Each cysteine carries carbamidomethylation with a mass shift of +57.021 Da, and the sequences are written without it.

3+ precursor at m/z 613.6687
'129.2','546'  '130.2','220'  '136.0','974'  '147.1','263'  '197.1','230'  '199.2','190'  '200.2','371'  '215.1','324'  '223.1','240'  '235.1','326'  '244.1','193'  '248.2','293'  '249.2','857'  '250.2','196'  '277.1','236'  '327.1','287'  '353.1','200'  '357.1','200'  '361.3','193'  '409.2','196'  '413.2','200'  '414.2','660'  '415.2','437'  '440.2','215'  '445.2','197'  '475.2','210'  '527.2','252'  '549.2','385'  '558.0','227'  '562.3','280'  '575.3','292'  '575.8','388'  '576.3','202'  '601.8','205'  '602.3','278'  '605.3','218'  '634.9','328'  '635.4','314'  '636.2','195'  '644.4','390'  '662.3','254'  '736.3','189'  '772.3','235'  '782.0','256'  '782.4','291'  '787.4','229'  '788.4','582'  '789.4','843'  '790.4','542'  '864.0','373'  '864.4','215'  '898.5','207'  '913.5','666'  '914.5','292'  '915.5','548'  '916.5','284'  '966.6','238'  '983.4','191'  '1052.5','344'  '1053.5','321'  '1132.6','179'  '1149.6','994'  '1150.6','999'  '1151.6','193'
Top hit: IYYLHPHQGLQQLTK
Match confidence: very strong
Alternatives: none
PTMs: none | Molecular formula: C86H131N23O22 | Calculated monoisotopic mass: 1837.9839 Da | Error: +0.2 ppm | Matched intensity: 32% | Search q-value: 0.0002 | From protein: Protein serine/threonine phosphatase (Tery_3509, Q10YS5) | Taxon: Trichodesmium erythraeum | Observed mass: 1837.984 Da | Stretches of unproven order: I1-Y2, L4-H5, P6-H7, Q8-Q12
Labelled peaks:
147.1: y1 +K
248.2: y2 +T
361.3: y3 +L
915.5: y8
1149.6: y10 +PH
575.3: y10++
782.4: y13++ +YLH
277.1: b2 +IY
440.2: b3 +Y
898.5: y8-NH3
1132.6: y10-NH3
249.2: a2
662.3: a5
527.2: y9++ or b8++
787.4: b6 or y7
1052.5: b8 or y9
136.0: imm(Y)
916.5: y8 M+1

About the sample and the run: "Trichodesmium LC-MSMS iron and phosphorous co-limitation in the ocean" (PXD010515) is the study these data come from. Sampled organism(s): Trichodesmium erythraeum IMS101. Experimental condition: strain: IMS101. The digesting enzyme was trypsin. Measured on Orbitrap Fusion. Expect fragment mass errors of up to 0.5 m/z.